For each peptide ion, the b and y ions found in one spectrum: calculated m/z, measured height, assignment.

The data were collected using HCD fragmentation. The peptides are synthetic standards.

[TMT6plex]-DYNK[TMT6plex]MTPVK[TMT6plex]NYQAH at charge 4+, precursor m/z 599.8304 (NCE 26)
156.077 [73%] = y1
227.114 [27%] = y2
589.014 [9%] = b9 3+
606.328 [9%] = b6 2+
627.029 [18%] = b10 3+
681.383 [18%] = b11 3+
724.069 [55%] = b12 3+
747.748 [100%] = b13 3+

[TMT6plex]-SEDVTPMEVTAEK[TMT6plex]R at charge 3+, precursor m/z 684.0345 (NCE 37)
175.119 [34%] = y1
266.692 [40%] = y2 2+
317.202 [12%] = b1
331.213 [3%] = y3 2+
366.732 [6%] = y4 2+
417.256 [5%] = y5 2+
446.245 [16%] = b2
466.790 [33%] = y6 2+
531.311 [4%] = y7 2+
532.377 [16%] = y2
561.272 [100%] = b3
645.358 [51%] = y9 2+
660.340 [51%] = b4
695.882 [15%] = y10 2+
732.457 [8%] = y4
745.416 [25%] = y11 2+
761.388 [86%] = b5
802.929 [10%] = y12 2+
833.504 [24%] = y5
867.451 [8%] = y13 2+
932.573 [14%] = y6
938.492 [22%] = b13 2+
989.481 [13%] = b7
1061.615 [12%] = y7
1118.524 [22%] = b8
1192.656 [8%] = y8
1217.592 [6%] = b9
1289.708 [49%] = y9
1318.640 [3%] = b10
1390.756 [11%] = y10
1518.719 [4%] = b12
1604.852 [3%] = y12

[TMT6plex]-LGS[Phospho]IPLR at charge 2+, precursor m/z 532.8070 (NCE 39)
175.119 [100%] = y1
288.203 [4%] = y2
343.254 [44%] = b1
385.256 [41%] = y3
400.276 [14%] = b2
498.340 [23%] = y4

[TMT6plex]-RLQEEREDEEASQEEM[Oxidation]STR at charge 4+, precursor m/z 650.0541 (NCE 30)
175.119 [20%] = y1
363.199 [20%] = y3
429.228 [100%] = b8 3+
472.242 [20%] = b9 3+
510.234 [20%] = y4
515.257 [30%] = b10 3+
538.936 [20%] = b11 3+
567.946 [20%] = b12 3+
610.632 [20%] = b13 3+
639.277 [30%] = y5
653.647 [40%] = b14 3+
696.661 [20%] = b15 3+
768.319 [20%] = y6
772.381 [20%] = b10 2+
807.900 [20%] = b11 2+
851.416 [20%] = b12 2+
915.445 [10%] = b13 2+
983.410 [10%] = y8
1312.532 [10%] = y11

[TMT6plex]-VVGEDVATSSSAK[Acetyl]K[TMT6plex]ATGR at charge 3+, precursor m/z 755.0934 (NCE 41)
175.119 [18%] = y1
232.140 [9%] = y2
329.239 [81%] = b1
333.188 [10%] = y3
381.245 [3%] = y5 2+
404.225 [16%] = y4
428.307 [31%] = b2
466.298 [5%] = y6 2+
485.328 [13%] = b3
501.816 [3%] = y7 2+
545.333 [7%] = y8 2+
588.849 [6%] = y9 2+
614.371 [15%] = b4
632.365 [8%] = y10 2+
682.888 [8%] = y11 2+
718.407 [9%] = y12 2+
729.398 [100%] = b5
761.483 [6%] = y5
767.941 [15%] = y13 2+
825.455 [4%] = y14 2+
828.466 [24%] = b6
889.976 [2%] = y15 2+
899.504 [14%] = b7
918.487 [9%] = y16 2+
931.589 [5%] = y6
968.021 [10%] = y17 2+
1000.551 [3%] = b8
1002.626 [7%] = y7
1045.081 [2%] = b17 2+
1089.658 [7%] = y8
1176.690 [8%] = y9
1261.647 [2%] = b11
1263.722 [12%] = y10
1364.770 [10%] = y11
1435.807 [9%] = y12

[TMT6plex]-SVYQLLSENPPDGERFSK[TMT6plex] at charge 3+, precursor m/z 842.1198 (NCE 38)
317.202 [21%] = b1
376.276 [30%] = y1
383.742 [14%] = y4 2+
416.271 [21%] = b2
463.308 [7%] = y2
476.774 [100%] = y6 2+
579.334 [20%] = b3
582.814 [4%] = y8 2+
610.376 [15%] = y3
631.341 [33%] = y9 2+
688.362 [21%] = y10 2+
707.393 [41%] = b4
752.883 [4%] = y11 2+
766.477 [3%] = y4
796.399 [16%] = y12 2+
820.477 [36%] = b5
852.941 [9%] = y13 2+
895.520 [6%] = y5
909.483 [11%] = y14 2+
933.561 [17%] = b6
952.541 [15%] = y6
973.513 [5%] = y15 2+
1020.593 [6%] = b7
1055.044 [6%] = y16 2+
1104.578 [7%] = y17 2+
1149.635 [5%] = b8
1164.621 [7%] = y8
1261.674 [12%] = y9
1263.678 [10%] = b9

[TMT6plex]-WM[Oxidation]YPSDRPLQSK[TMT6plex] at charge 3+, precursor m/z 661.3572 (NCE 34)
376.276 [17%] = y1
401.255 [12%] = y5 2+
416.250 [28%] = b1
463.308 [27%] = y2
479.306 [100%] = y6 2+
536.819 [7%] = y7 2+
563.285 [12%] = b2
580.335 [4%] = y8 2+
591.284 [23%] = b7 2+
591.366 [22%] = y3
628.862 [45%] = y9 2+
704.450 [9%] = y4
710.393 [25%] = y10 2+
726.348 [14%] = b3
783.911 [13%] = y11 2+
801.503 [45%] = y5
1025.460 [10%] = b6

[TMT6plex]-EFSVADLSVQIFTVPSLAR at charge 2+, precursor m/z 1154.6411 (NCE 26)
175.119 [13%] = y1
246.156 [4%] = y2
359.213 [32%] = b1
446.272 [3%] = y4
506.281 [23%] = b2
543.325 [89%] = y5
593.313 [28%] = b3
642.393 [14%] = y6
692.382 [40%] = b4
743.441 [16%] = y7
763.419 [32%] = b5
878.446 [100%] = b6
890.509 [31%] = y8
991.530 [34%] = b7
1003.594 [16%] = y9
1078.562 [23%] = b8
1131.652 [31%] = y10
1177.630 [18%] = b9
1230.720 [18%] = y11
1305.689 [22%] = b10
1317.753 [40%] = y12
1418.773 [22%] = b11
1430.837 [68%] = y13
1545.864 [23%] = y14
1565.841 [11%] = b12
1616.901 [34%] = y15
1666.889 [8%] = b13
1715.969 [10%] = y16
1765.957 [13%] = b14
1803.001 [12%] = y17
1950.042 [10%] = b16

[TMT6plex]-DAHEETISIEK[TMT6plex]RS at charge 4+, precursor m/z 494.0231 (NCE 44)
106.050 [1%] = y1
262.151 [3%] = y2
277.150 [42%] = b3 2+
310.208 [18%] = y3 2+
341.672 [22%] = b4 2+
345.197 [76%] = b1
374.729 [2%] = y4 2+
388.238 [43%] = y8 3+
406.193 [15%] = b5 2+
416.234 [100%] = b2
431.271 [10%] = y5 2+
456.717 [7%] = b6 2+
474.787 [17%] = y6 2+
519.953 [1%] = y11 3+
531.329 [10%] = y7 2+
553.293 [26%] = b3
581.853 [14%] = y8 2+
619.409 [2%] = y3
646.375 [9%] = y9 2+
682.336 [3%] = b4
710.896 [8%] = y10 2+
748.451 [2%] = y4
811.378 [1%] = b5
861.536 [2%] = y5
948.568 [3%] = y6

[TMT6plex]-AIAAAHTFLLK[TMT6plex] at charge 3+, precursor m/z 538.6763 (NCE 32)
301.207 [3%] = b1
376.276 [44%] = y1
382.734 [59%] = b6 2+
414.291 [3%] = b2
433.258 [78%] = b7 2+
489.360 [73%] = y2
494.313 [7%] = y6 2+
506.793 [25%] = b8 2+
556.366 [30%] = b4
563.335 [25%] = b9 2+
602.444 [59%] = y3
619.877 [4%] = b10 2+
627.403 [100%] = b5
749.512 [64%] = y4
764.462 [6%] = b6
850.560 [44%] = y5
987.619 [1%] = y6

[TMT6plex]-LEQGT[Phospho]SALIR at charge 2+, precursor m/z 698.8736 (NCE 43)
175.119 [100%] = y1
288.203 [10%] = y2
343.254 [44%] = b1
401.287 [6%] = y3
472.297 [42%] = b2
559.356 [16%] = y5
600.355 [19%] = b3
657.377 [11%] = b4